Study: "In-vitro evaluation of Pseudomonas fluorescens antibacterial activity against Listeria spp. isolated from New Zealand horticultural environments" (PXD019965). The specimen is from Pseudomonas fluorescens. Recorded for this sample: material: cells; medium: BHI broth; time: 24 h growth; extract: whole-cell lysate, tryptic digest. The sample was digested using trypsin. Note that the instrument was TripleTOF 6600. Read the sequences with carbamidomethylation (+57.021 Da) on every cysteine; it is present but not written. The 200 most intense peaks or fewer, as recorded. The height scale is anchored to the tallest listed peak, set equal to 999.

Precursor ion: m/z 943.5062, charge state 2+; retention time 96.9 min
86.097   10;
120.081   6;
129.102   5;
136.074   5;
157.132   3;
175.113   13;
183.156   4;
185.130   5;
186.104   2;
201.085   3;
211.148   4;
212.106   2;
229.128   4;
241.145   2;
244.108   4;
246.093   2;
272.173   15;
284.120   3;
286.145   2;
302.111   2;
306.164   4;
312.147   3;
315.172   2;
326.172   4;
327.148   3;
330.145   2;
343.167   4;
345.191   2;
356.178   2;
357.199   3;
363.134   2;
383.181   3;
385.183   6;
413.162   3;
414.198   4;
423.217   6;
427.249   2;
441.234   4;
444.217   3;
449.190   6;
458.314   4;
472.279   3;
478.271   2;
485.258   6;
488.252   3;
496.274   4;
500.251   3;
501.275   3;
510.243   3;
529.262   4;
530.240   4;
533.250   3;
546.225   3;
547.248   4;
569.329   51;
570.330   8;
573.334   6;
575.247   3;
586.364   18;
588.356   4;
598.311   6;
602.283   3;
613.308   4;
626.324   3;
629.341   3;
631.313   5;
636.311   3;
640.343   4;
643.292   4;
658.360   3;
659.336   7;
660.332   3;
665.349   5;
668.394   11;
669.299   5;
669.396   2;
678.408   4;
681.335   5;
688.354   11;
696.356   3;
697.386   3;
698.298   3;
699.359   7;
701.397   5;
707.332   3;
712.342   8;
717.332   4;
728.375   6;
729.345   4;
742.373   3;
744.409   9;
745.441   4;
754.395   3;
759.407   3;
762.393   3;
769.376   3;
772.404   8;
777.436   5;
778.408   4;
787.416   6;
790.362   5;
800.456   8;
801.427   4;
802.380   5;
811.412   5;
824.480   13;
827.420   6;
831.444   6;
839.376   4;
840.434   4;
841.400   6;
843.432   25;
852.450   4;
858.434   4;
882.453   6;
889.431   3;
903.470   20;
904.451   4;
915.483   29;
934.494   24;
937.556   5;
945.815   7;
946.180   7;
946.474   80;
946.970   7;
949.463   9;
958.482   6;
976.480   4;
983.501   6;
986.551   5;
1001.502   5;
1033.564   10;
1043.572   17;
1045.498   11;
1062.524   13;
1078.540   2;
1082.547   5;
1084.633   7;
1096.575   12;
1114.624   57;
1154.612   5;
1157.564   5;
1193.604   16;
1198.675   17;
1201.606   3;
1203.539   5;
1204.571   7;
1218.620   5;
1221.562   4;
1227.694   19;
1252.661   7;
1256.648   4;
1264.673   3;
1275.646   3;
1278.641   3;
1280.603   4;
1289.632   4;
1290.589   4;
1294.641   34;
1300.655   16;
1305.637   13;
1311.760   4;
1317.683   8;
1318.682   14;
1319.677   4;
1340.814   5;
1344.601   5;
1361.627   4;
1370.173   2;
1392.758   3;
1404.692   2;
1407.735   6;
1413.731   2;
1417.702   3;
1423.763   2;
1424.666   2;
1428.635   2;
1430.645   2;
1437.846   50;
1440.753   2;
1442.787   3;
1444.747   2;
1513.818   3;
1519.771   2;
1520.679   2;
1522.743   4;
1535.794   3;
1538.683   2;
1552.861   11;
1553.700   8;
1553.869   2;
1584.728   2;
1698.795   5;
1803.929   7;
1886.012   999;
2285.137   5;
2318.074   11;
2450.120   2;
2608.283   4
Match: FWDPLLAKDVDGILQR [0.90]
PTMs: none
Error: -6.3 ppm
Share of listed intensity explained: 59%
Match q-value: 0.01
Peaks accounted for: 586.364 y5 | 701.397 y6 | 800.456 y7 | 915.483 y8 | 1043.572 y9 | 1114.624 y10 | 1227.694 y11 | 1437.846 y13 | 1552.861 y14 | 546.225 b4 | 772.404 b6 | 843.432 b7 | 1300.655 b11 | 286.145 y2-17 | 569.329 y5-17 | 754.395 b6-18 | 744.409 a6 | 934.494 prec-18^2 | 1886.012 prec | 86.097 immonium L/I | 120.081 immonium F | 570.330 y5-17+i | 1553.869 y14+i
Probable co-eluting peptide: VGESAMLNFIGVVPPVEK [z=2] - 575.247 b6 | 668.394 y6 | 824.480 y8 | 1062.524 b10 | 1084.633 y10 | 1198.675 y11 | 1311.760 y12 | 1317.683 b13